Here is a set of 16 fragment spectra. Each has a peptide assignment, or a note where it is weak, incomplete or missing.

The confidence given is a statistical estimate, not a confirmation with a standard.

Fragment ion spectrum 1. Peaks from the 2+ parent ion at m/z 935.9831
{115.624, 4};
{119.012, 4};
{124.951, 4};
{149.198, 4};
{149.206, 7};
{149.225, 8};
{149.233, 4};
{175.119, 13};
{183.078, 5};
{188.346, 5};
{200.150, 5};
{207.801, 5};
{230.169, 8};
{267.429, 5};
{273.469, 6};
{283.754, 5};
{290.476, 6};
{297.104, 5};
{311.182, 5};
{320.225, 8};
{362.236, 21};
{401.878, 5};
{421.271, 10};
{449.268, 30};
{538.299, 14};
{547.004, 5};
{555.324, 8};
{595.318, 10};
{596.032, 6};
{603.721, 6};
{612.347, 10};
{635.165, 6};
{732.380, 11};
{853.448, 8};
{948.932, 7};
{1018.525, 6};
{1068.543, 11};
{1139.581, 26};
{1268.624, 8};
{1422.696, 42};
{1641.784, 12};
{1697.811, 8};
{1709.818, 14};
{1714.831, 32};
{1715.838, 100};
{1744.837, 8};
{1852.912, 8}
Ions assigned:
1422.696: y16
449.268: b2
1139.581: y13
362.236: b1
538.299: y5-17
175.119: y1
1068.543: y12
732.380: b5
595.318: y6-17
421.271: a2
612.347: y6
555.324: y5
853.448: y9
1268.624: y14
Suggested sequence: [TMTpro]-GSPGEAGSAGP[Oxidation]AGPP[Oxidation]GLR
P(correct): 70%

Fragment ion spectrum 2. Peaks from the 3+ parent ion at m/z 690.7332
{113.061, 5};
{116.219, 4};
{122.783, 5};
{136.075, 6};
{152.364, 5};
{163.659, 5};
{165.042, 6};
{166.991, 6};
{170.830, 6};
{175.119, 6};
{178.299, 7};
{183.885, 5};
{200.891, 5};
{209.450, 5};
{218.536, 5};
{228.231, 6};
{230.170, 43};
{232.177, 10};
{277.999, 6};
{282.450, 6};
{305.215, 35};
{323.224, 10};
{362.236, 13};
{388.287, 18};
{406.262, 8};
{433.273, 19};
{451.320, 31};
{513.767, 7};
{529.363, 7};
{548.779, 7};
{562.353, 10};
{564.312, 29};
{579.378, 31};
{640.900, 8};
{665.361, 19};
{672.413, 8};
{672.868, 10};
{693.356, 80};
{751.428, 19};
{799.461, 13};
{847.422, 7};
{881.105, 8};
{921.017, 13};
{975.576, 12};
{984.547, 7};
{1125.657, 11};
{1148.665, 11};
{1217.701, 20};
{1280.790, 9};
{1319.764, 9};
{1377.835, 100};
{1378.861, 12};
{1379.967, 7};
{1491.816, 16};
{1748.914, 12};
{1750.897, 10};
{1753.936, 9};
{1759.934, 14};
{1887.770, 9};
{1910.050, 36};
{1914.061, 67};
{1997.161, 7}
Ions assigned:
1377.835: y7
693.356: b4
305.215: intact tag
451.320: y1
579.378: y2
564.312: b3
665.361: a4
751.428: y4
433.273: b2
1491.816: b9
362.236: b1
799.461: PPK[TMTpro]GN[Deamidated] internal
562.353: y2-17
1319.764: b7
1280.790: y6
640.900: y6(2+)
Suggested sequence: [TMTpro]-GAMEPPK[TMTpro]GN[Deamidated]QK[TMTpro]
P(correct): 98%
Chemical formula: C72[13C]21H155N17[15N]6O26S; Explained intensity: 47%; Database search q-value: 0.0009; Order not shown by the fragments: P6-K7, G8-N9

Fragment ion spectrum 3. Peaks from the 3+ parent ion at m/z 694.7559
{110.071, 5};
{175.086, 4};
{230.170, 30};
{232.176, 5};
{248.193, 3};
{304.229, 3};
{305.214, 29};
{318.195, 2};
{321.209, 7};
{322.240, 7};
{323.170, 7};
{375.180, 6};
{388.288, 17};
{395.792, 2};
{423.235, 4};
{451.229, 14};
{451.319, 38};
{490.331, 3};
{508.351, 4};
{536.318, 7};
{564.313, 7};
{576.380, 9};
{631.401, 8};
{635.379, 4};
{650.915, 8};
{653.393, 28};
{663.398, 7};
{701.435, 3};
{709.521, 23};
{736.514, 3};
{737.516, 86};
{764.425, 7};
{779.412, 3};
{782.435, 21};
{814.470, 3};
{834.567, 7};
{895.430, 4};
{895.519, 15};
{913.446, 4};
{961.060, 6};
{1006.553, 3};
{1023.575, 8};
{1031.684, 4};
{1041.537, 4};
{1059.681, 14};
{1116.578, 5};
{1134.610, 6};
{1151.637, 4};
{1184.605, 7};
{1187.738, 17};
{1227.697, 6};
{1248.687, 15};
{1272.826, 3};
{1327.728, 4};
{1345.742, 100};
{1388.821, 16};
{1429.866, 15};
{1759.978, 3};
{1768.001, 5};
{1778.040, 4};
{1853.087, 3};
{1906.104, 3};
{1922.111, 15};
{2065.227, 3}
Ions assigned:
1345.742: y8
737.516: b1
451.319: y1
305.214: intact tag
653.393: y2
709.521: a1
782.435: y3
1187.738: b5
895.519: y4
1248.687: y7
1429.866: b7
451.229: PPQQ internal
1059.681: b4
1023.575: y5
650.915: b6(2+)
834.567: b2
564.313: PPQQL internal
764.425: y3-18
323.170: PPQ internal
1134.610: y6-17
1031.684: a4
1151.637: y6
1327.728: y8-18
635.379: y2-18
1006.553: y5-17
Suggested sequence: [TMTpro]-K[TMTpro]PPQQLEW[Oxidation]K[TMTpro]
P(correct): 90%
Chemical formula: C78[13C]21H159N17[15N]6O24; Explained intensity: 67%; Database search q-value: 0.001; Order not shown by the fragments: none

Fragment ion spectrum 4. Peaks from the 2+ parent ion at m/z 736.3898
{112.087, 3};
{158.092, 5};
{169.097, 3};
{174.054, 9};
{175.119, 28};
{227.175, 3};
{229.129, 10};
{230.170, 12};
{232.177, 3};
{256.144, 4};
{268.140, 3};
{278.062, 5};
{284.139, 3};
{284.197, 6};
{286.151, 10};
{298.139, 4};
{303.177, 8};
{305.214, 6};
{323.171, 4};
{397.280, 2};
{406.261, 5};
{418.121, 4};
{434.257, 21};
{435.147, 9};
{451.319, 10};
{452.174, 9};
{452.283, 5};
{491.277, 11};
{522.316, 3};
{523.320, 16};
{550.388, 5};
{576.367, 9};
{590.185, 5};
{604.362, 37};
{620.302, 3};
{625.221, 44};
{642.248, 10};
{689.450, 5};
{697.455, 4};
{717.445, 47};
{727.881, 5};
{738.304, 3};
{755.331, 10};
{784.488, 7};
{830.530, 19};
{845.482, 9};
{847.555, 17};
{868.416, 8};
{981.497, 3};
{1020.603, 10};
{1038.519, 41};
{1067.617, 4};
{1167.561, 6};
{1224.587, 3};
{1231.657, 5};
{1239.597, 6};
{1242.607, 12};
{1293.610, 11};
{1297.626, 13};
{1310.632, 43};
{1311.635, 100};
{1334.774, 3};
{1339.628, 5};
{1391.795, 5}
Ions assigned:
717.445: b4
625.221: y4-17
1038.519: y8
604.362: b3
175.119: y1
434.257: b1
830.530: b5
491.277: b2
642.248: y4
755.331: y5
286.151: y2-17
1020.603: b6
452.174: y3
576.367: a3
435.147: y3-17
303.177: y2
868.416: y6
284.197: GLL internal
305.214: intact tag
689.450: a4
278.062: C[+45.9877]Q internal
158.092: y1-17
406.261: a1
727.881: precursor-17(2+)
981.497: y7
112.087: Imm-R-17
227.175: LL internal
738.304: y5-17
397.280: GLLL internal
Suggested sequence: [+304.2071]-EGLLLW[+3.9949]C[+45.9877]QR
P(correct): 40%

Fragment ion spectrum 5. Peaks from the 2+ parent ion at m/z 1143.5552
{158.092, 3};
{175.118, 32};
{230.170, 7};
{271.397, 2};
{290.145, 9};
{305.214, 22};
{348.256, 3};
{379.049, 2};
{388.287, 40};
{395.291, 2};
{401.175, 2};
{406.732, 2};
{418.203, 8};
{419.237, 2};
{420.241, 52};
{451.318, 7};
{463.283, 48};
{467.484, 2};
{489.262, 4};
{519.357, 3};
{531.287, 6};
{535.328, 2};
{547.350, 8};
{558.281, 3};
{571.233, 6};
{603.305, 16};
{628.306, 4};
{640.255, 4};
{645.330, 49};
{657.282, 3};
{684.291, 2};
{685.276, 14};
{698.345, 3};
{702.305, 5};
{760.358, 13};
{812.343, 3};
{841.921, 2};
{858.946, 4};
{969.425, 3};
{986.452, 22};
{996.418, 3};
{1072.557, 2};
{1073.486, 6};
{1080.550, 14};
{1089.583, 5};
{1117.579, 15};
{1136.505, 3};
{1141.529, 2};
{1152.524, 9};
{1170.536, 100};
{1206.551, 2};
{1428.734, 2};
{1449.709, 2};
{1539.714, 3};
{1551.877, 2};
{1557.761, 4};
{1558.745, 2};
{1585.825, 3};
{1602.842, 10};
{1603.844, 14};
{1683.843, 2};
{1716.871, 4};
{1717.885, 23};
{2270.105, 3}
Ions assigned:
1170.536: y10
420.241: b1
645.330: y5
175.118: y1
986.452: y8
305.214: intact tag
1603.844: y11 M+1
760.358: y6
1602.842: y11
1152.524: y10-18
290.145: y2
418.203: y3
531.287: y4
1073.486: y9
628.306: y5-17
640.255: PSPEDN internal
1585.825: y11-17
158.092: y1-17
969.425: y8-17
401.175: y3-17
Suggested sequence: [+304.2071]-DC[+45.9877]N[+0.9840]K[+304.2071]PSPEDNIQDR
P(correct): 50%
Other candidates: [+304.2071]-DC[+45.9877]NK[+304.2071]PSPEDNIQDR isolated at M+1, 35%
The 1 Da shift has two readings: isotope or deamidation.

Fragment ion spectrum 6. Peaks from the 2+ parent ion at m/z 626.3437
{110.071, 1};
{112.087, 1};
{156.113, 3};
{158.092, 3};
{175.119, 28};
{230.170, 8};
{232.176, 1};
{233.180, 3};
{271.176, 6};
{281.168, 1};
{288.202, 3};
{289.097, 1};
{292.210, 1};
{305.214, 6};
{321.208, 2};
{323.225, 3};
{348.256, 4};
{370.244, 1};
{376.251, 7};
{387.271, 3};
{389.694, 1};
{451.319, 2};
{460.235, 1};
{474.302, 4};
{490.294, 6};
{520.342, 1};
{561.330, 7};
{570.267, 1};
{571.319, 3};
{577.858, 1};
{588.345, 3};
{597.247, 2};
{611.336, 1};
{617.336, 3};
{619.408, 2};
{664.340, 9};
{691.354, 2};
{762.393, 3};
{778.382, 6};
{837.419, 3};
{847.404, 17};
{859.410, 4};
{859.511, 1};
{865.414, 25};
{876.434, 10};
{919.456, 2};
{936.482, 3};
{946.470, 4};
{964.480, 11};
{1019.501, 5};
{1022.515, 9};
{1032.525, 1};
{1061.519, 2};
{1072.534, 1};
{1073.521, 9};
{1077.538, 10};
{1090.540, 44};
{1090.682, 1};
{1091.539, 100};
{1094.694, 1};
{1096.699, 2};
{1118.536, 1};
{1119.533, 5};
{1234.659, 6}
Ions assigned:
175.119: y1
865.414: b6
847.404: b6-18
964.480: b7
876.434: y8
664.340: b4
376.251: b1
561.330: b3
778.382: b5
490.294: b2
271.176: y2-17
305.214: intact tag
946.470: b7-18
348.256: a1
474.302: y4
859.410: y8-17
288.202: y2
762.393: y7
571.319: y5-17
387.271: y3
936.482: a7
158.092: y1-17
617.336: precursor-18(2+)
588.345: y5
837.419: a6
691.354: y6
370.244: y3-17
112.087: Imm-R-17
289.097: NAC internal
Suggested sequence: [+304.2071]-ANACNSVIR
P(correct): 90%

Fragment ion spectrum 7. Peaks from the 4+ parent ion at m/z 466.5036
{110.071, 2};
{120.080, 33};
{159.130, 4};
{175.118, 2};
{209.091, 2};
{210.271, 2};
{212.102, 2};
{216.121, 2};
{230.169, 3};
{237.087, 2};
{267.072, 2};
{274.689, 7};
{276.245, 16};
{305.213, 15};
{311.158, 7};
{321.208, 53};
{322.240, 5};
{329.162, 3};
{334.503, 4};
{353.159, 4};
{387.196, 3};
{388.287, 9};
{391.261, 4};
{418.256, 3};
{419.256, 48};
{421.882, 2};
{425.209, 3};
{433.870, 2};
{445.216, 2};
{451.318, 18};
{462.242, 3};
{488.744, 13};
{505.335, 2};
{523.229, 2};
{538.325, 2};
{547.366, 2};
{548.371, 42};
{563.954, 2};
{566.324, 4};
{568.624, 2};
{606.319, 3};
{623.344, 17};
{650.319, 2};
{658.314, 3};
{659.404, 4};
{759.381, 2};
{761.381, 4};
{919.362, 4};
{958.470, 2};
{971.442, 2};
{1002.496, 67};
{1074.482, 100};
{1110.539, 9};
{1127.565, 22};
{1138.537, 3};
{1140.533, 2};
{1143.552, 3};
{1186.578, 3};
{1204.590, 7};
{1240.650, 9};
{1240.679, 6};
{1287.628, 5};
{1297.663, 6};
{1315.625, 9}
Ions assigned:
1074.482: b7
419.256: b1
548.371: y2
120.080: Imm-F
1127.565: y7
451.318: y1
623.344: b3
305.213: intact tag
1315.625: b9
1110.539: y7-17
1240.650: y8
274.689: y2(2+)
1297.663: y9
1287.628: a9
391.261: a1
566.324: b2
659.404: y3-17
462.242: precursor-17(4+)
606.319: b3-17
538.325: a2
Suggested sequence: [TMTpro]-NFGIGQDIQPK[TMTpro] + a calcium ion in place of two protons (+37.947 Da) (site open)
P(correct): 90%

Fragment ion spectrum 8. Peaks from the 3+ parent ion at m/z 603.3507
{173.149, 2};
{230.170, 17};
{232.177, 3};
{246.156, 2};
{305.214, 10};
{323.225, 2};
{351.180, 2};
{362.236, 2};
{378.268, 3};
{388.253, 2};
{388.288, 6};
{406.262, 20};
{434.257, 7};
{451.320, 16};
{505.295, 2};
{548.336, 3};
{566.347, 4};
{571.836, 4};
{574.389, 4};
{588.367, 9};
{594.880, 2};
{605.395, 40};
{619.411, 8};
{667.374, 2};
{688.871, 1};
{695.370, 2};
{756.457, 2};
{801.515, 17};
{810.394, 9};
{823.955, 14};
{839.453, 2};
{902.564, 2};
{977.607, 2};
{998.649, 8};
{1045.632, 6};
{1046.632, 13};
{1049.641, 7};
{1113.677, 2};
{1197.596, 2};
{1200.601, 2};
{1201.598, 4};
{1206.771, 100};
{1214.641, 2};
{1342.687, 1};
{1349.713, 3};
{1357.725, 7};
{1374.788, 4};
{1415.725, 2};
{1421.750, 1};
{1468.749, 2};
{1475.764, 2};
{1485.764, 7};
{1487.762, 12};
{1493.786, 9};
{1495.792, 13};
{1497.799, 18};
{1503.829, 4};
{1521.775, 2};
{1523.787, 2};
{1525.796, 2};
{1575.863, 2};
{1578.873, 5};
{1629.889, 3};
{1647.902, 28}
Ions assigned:
406.262: a1
451.320: y1
305.214: intact tag
810.394: b4
998.649: y3
434.257: b1
1357.725: b6
1374.788: y6
566.347: y2
548.336: y2-18
695.370: b3
505.295: b2
667.374: a3
1113.677: y4
Suggested sequence: [TMTpro]-EAW[Trp->Kynurenin]DK[TMTpro]DK[TMTpro]
P(correct): 90%
Chemical formula: C62[13C]21H133N13[15N]6O24; Explained intensity: 19%; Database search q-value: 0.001; Order not shown by the fragments: none

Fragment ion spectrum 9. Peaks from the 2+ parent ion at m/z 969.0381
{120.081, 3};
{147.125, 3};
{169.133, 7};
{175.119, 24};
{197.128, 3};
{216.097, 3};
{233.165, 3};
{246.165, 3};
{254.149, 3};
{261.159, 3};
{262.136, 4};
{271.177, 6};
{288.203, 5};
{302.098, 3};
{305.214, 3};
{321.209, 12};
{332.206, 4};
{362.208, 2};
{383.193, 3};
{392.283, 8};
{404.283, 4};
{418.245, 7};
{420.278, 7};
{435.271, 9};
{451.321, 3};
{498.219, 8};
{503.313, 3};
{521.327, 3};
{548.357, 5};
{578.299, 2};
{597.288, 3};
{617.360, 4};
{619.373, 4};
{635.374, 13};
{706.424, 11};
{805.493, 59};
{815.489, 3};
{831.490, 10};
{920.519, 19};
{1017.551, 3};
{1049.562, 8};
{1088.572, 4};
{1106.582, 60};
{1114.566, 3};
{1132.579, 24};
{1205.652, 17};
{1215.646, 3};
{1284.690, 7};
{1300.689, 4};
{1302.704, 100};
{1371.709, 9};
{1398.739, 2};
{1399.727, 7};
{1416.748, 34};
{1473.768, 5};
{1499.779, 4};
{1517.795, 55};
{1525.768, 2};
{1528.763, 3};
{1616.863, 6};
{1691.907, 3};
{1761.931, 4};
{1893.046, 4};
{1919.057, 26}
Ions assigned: no assignments
Suggested sequence: unassigned

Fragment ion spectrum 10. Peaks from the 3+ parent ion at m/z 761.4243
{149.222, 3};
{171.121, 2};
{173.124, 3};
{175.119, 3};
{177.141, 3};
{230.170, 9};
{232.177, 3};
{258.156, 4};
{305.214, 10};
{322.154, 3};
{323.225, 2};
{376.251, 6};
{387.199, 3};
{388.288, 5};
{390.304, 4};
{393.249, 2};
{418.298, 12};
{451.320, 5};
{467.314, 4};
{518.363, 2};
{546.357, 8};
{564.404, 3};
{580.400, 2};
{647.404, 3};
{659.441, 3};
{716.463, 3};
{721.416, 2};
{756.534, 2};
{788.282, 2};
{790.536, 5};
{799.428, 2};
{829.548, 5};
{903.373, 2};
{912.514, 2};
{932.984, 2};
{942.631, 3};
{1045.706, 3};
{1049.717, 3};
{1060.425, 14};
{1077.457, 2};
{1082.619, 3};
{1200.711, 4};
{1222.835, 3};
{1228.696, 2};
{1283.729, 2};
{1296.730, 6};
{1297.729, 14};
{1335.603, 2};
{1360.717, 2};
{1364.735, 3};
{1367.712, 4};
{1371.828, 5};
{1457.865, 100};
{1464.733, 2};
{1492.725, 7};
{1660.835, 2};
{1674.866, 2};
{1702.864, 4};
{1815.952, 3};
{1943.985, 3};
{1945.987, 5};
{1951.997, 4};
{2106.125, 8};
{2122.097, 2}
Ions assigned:
1060.425: b6
418.298: b1
305.214: intact tag
546.357: b2
1492.725: b7
790.536: y4
451.320: y1
390.304: a1
647.404: b3
1222.835: y5
564.404: y2
518.363: a2
932.984: y10(2+)
1464.733: a7
Suggested sequence: [+304.2071]-LQTC[+45.9877]C[+45.9877]DK[+304.2071]P[+15.9949]LLK[+304.2071]
P(correct): 35%

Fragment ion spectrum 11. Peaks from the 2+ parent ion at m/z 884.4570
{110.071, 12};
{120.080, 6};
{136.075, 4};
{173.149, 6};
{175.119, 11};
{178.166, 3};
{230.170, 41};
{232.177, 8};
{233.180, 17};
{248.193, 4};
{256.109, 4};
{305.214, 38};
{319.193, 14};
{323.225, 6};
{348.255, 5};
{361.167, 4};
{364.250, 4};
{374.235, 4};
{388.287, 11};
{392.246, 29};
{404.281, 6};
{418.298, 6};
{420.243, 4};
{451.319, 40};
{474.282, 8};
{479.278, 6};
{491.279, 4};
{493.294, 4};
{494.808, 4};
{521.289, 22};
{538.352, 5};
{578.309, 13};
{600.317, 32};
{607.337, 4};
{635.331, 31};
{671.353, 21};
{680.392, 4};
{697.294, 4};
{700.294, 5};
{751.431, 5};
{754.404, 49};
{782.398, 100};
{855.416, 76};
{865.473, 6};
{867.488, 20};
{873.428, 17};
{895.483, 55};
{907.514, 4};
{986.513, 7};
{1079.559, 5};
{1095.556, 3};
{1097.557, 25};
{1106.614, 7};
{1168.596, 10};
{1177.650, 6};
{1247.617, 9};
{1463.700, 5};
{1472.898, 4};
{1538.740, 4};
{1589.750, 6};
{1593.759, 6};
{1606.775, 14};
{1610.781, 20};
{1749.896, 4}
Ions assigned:
782.398: b5
855.416: y4-18
895.483: b6
754.404: a5
451.319: y1
305.214: intact tag
600.317: y2
635.331: b4
392.246: b1
1097.557: b7
521.289: b2
671.353: y3
867.488: a6
873.428: y4
578.309: b3
1168.596: b8
1247.617: y8
986.513: y5
120.080: Imm-F
607.337: a4
364.250: a1
493.294: a2
Suggested sequence: [+304.2071]-SEGGFIW[+15.9949]AC[+45.9877]K[+304.2071]
P(correct): 40%

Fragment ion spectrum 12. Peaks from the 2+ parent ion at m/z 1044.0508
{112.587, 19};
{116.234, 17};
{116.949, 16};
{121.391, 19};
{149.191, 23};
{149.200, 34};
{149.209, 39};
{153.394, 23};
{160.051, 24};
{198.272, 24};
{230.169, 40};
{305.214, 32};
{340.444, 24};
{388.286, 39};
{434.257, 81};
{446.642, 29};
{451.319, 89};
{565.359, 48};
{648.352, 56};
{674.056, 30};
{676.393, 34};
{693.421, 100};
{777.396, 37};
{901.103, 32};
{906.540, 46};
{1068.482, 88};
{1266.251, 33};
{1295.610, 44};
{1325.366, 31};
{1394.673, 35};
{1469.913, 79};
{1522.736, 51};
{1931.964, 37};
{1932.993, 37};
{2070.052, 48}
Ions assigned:
693.421: y3
451.319: y1
1068.482: b6
434.257: b1
648.352: b3
1522.736: b10
565.359: y2
906.540: y5
1295.610: b8
777.396: b4
1394.673: b9
676.393: y3-17
305.214: intact tag
Suggested sequence: [TMTpro]-EVDEQM[Dioxidation]LNVQNK[TMTpro]
P(correct): 85%
Chemical formula: C75[13C]14H149N19[15N]4O31S; Explained intensity: 51%; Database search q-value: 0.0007; Order not shown by the fragments: V2-D3, Q5-M6

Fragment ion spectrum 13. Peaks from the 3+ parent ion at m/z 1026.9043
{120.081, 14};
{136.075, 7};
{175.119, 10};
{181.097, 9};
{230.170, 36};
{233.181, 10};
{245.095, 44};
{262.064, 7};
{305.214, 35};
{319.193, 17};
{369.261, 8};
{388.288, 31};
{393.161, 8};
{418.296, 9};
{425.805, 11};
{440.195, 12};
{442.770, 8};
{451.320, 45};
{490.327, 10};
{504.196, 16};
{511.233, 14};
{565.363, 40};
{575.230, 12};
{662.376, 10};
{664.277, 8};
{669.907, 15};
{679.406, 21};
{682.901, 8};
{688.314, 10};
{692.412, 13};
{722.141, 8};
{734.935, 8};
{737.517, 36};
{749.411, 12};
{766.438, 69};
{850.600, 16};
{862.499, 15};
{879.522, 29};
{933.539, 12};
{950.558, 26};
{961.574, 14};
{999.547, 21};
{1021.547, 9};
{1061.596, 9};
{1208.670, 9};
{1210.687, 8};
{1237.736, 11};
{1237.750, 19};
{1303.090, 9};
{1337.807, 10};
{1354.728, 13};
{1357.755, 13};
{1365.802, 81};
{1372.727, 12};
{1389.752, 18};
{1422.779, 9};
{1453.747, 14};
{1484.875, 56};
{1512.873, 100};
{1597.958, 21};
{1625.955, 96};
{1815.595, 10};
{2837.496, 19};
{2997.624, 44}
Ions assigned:
1512.873: b7
1625.955: b8
1365.802: b6
766.438: y4
1484.875: a7
451.320: y1
565.363: y2
737.517: b1
305.214: intact tag
879.522: y5
950.558: y6
1597.958: a8
679.406: y3
1237.750: b5
1389.752: y10-64
850.600: b2
504.196: PMM[Oxidation]Q internal
862.499: y5-17
120.081: Imm-F
1453.747: y10
575.230: PMM[Oxidation]QA internal
749.411: y4-17
933.539: y6-17
425.805: b2(2+)
688.314: PMM[Oxidation]QAI internal
662.376: y3-17
1337.807: a6
490.327: b3(2+)
1061.596: y7-17
369.261: b1(2+)
Suggested sequence: [TMTpro]-K[TMTpro]IEFE[Dehydrated]QFLPMM[Oxidation]QAISNNK[TMTpro]
P(correct): 50%
Other candidates: [TMTpro]-K[TMTpro]IEFE[Dehydrated]QFLPM[Oxidation]MQAISNNK[TMTpro], 20%; [TMTpro]-K[TMTpro]IEFE[Dehydrated]QFLP[Oxidation]MMQAISNNK[TMTpro], 10%
Same sequence; the site is what is uncertain.

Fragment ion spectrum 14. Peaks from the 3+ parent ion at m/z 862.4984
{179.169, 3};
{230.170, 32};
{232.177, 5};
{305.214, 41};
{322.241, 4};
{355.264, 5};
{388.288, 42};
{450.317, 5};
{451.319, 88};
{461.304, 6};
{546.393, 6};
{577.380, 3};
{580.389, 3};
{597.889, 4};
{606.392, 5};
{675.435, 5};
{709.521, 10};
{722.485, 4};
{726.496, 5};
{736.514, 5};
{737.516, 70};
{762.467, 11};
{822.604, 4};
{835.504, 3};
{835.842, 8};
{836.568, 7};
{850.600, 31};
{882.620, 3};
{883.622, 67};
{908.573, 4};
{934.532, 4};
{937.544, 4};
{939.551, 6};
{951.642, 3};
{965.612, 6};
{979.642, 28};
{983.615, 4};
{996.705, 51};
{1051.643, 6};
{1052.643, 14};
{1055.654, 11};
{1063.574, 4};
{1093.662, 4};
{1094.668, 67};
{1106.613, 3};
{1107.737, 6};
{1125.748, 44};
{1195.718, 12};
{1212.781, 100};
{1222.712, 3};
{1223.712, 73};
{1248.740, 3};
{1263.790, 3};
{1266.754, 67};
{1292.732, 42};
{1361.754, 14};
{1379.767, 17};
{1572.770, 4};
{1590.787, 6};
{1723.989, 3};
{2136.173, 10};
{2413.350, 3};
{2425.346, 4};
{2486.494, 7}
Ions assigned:
1212.781: y5
451.319: y1
1223.712: b5
737.516: b1
1094.668: b4
883.622: y2
996.705: y3
1125.748: y4
305.214: intact tag
850.600: b2
979.642: b3
1195.718: a5
762.467: SELK[+304.2071] internal
709.521: a1
1107.737: y4-18
546.393: LK[+304.2071] internal
675.435: ELK[+304.2071] internal
597.889: y5-18(2+)
822.604: a2
951.642: a3
Suggested sequence: [+304.2071]-K[+304.2071]LEDEC[+45.9877]SELK[+304.2071]K[+304.2071] isolated at M+1
P(correct): 90%

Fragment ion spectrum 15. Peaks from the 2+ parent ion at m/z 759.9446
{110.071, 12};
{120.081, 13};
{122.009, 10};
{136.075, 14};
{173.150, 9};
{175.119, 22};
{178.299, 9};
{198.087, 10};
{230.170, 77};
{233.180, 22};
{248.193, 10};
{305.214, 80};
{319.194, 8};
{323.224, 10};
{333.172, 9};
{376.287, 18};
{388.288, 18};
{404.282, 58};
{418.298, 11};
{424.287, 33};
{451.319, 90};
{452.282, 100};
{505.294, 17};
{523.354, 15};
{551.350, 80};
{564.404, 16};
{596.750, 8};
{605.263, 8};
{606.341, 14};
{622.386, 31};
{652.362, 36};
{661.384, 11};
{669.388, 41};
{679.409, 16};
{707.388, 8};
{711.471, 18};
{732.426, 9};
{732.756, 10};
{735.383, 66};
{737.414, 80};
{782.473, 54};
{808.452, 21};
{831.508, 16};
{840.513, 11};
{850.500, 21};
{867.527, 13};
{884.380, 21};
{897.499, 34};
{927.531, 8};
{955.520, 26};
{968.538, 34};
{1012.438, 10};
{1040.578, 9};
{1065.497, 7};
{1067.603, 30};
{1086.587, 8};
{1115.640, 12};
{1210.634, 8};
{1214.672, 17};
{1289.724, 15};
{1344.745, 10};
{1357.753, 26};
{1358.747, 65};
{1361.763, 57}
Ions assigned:
452.282: b1
451.319: y1
305.214: intact tag
737.414: b4
551.350: b2
782.473: y3
669.388: y2
652.362: y2-17
897.499: y4
968.538: y5
424.287: a1
622.386: b3
1067.603: y6
850.500: b5
523.354: a2
120.081: Imm-F
Suggested sequence: [TMTpro]-FVADLW[Dioxidation]K[TMTpro]
P(correct): 90%
Chemical formula: C60[13C]14H113N11[15N]4O18; Explained intensity: 47%; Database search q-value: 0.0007; Order not shown by the fragments: none

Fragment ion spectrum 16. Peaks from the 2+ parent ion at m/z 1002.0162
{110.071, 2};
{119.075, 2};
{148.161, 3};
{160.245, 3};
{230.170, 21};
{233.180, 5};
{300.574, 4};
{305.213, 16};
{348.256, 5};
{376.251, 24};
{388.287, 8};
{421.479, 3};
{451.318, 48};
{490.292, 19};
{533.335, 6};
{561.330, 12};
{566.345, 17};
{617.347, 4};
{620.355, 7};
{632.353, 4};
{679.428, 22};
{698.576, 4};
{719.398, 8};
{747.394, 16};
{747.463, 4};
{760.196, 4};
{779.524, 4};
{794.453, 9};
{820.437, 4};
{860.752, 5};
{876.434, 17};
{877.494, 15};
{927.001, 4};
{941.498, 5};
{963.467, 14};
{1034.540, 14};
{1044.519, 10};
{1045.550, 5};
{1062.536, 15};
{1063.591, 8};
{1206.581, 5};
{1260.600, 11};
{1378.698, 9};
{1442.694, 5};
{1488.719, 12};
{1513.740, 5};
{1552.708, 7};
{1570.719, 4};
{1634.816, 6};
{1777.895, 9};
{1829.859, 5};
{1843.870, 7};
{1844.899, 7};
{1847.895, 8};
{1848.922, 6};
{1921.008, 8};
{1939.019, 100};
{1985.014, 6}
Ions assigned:
451.318: y1
376.251: b1
679.428: y3
490.292: b2
876.434: b6
566.345: y2
747.394: b5
305.213: intact tag
1062.536: b8
877.494: y5-64
1034.540: a8
963.467: b7
561.330: b3
1260.600: b10-64
1044.519: b8-18
1378.698: y10-64
794.453: y4
719.398: a5
1063.591: y7-64
1552.708: b12
533.335: a3
348.256: a1
1442.694: y10
941.498: y5
1513.740: y11
Suggested sequence: [TMTpro]-ANAGEESVM[Oxidation]N[Deamidated]LDK[TMTpro]
P(correct): 99%
Chemical formula: C71[13C]14H141N17[15N]4O31S; Explained intensity: 55%; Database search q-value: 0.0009; Order not shown by the fragments: G4-E5

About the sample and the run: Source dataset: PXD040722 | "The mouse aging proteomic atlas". The sample was obtained from Mus musculus. Proteolysis was carried out with trypsin. Acquisition instrument: Orbitrap Fusion Lumos.